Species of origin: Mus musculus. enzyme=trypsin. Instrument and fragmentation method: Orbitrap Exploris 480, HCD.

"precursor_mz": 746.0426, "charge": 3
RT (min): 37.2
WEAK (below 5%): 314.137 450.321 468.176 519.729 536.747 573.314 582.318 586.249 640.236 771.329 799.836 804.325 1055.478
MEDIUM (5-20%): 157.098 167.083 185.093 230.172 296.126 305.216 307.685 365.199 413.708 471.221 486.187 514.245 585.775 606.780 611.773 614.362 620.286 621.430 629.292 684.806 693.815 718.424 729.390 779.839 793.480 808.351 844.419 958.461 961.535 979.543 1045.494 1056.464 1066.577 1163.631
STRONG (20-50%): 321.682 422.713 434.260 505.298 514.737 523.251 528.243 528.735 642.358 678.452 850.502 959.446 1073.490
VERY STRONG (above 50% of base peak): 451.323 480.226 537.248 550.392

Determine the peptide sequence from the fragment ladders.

Precursor m/z 746.0426, charge 3+, neutral mass 2235.106 Da.

Here is the y series, read from the C-terminus and starting from water plus a proton (19.018):
y1 451.323: +432.305 = K(+304.21)
y2 550.392: +99.069 = V
y3 621.430: +71.038 = A
y4 678.452: +57.022 = G
y5 793.480: +115.028 = D
y6 850.502: +57.022 = G
y7 979.543: +129.041 = E
y8 1066.577: +87.034 = S
y9 1163.631: +97.054 = P
Interval from the last y ion to the full peptide (MH+): 1072.48 = a gap, left open

b ions, from the N-terminus, starting at a proton (1.007):
b1 434.260: +433.253 = E with the terminal +304.21
b2 505.298: +71.038 = A
b3 642.358: +137.060 = H
b4 729.390: +87.032 = S
b5 844.419: +115.029 = D
b6 959.446: +115.027 = D
b7 1073.490: +114.044 = N

The assignment is (+304.21)-EAHSDDNPSEGDGAVK(+304.21), and calculation gives its mass as 2235.090 Da.

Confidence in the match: 99%
Fragment matches: 537.248 b7++ | 451.323 y1 | 550.392 y2 | 480.226 b6++ | 678.452 y4 | 850.502 y6 | 505.298 b2 | 1073.490 b7 | 642.358 b3 | 528.735 b7-NH3++ | 434.260 b1 | 528.243 b7-H2O++ | 959.446 b6 | 321.682 b3++ | 422.713 b5++ | 620.286 b9-H2O++ | 365.199 b4++ | 585.775 b8++ | 979.543 y7 | 1163.631 y9 | 621.430 y3 | 793.480 y5 | 1066.577 y8 | 486.187 internal-PSEGD | 844.419 b5 | 185.093 internal-PS | 614.362 a3 | 413.708 b5-H2O++ | 961.535 y7-H2O | 296.126 internal-PSE-H2O | 471.221 b6-H2O++ | 305.216 cleaved tag | 684.806 b10-H2O++ | 808.351 b13++ | 1045.494 a7 | 629.292 b9++ | 167.083 internal-PS-H2O | 1056.464 b7-NH3 | 157.098 internal-PS-CO | 729.390 b4 | 693.815 b10++ | 779.839 b12++ | 799.836 b13-NH3++ | 314.137 internal-PSE | 771.329 b12-NH3++ | 582.318 y9++ | 1055.478 b7-H2O | 573.314 y9-H2O++